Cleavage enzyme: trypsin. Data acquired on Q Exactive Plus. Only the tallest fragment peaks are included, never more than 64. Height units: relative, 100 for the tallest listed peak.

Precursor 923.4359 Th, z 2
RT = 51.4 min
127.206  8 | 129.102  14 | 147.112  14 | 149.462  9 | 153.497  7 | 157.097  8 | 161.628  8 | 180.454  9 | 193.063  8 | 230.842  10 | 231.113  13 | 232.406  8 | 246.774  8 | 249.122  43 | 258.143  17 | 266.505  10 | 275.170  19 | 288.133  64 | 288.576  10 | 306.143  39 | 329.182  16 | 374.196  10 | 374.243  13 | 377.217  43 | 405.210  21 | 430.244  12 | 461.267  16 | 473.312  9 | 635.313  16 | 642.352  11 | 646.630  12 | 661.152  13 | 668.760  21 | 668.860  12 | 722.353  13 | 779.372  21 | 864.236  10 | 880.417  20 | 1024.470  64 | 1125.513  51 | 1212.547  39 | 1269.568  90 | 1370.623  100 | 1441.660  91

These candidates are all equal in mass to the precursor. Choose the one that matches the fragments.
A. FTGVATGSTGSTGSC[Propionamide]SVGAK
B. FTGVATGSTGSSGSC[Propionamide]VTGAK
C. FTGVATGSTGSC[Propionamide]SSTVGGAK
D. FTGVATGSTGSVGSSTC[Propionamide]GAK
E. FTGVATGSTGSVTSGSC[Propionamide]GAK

A = FTGVATGSTGSTGSC[Propionamide]SVGAK. The b and y ions that match come to 17 for A, 12 for B, 12 for C, 12 for D and 12 for E.

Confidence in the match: good, 90%
Fragment annotation:
* 129.102 = y1-H2O
* 147.112 = y1
* 157.097 = GV internal
* 231.113 = b2-H2O
* 249.122 = b2
* 258.143 = y3-NH3
* 275.170 = y3
* 288.133 = b3-H2O
* 306.143 = b3
* 329.182 = TGVA internal
* 374.243 = y4
* 377.217 = a4
* 405.210 = b4
* 461.267 = y5
* 635.313 = y6
* 722.353 = y7
* 779.372 = y8
* 880.417 = y9
* 1024.470 = y11
* 1125.513 = y12
* 1212.547 = y13
* 1269.568 = y14
* 1370.623 = y15
* 1441.660 = y16